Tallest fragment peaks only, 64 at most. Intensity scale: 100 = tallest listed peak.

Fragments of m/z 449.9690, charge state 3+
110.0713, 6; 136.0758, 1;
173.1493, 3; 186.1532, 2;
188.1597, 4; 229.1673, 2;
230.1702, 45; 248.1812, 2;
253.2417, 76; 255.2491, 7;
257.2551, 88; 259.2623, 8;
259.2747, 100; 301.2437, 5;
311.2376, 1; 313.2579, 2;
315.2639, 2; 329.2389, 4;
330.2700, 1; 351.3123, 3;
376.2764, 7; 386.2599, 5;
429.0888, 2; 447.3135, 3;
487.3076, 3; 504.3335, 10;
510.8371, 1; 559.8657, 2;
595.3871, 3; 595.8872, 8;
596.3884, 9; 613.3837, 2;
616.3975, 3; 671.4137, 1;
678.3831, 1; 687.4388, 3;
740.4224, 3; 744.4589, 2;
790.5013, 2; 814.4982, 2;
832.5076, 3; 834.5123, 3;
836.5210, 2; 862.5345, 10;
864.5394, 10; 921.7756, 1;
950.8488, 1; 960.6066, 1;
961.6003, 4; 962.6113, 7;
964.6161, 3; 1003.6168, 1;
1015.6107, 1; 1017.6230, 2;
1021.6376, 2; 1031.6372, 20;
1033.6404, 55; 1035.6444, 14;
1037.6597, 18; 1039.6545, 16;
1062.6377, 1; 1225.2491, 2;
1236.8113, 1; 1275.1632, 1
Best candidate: [+229.1629]-VGTK[+229.1629]GAK[+229.1629] (probable, 90%)
Mass error: -0.2 ppm; Matched intensity: 13%; Backbone bonds with an ion: 6 of 6; Organism: Mytilus galloprovincialis; Neutral mass: 1346.885 Da; Residues the ladder does not order: none
Explained peaks:
ion	m/z
y1	376.2764
y2	447.3135
y3	504.3335
b1	329.2389
b2	386.2599
b3	487.3076
a1	301.2437
whole tag	230.1702

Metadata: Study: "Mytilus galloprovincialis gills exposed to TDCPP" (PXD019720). In terms of species, the sample is from Mytilus galloprovincialis. Sample details: run type: fraction series; material: gills; mixed conditions: control, solvent control (acetone) and TDCPP 10 µg/L at 7 and 28 days; extract: high pH reversed-phase peptide fraction; fraction: fraction 7. Protein cleavage by trypsin. What were the spectra measured on? LTQ Orbitrap Elite.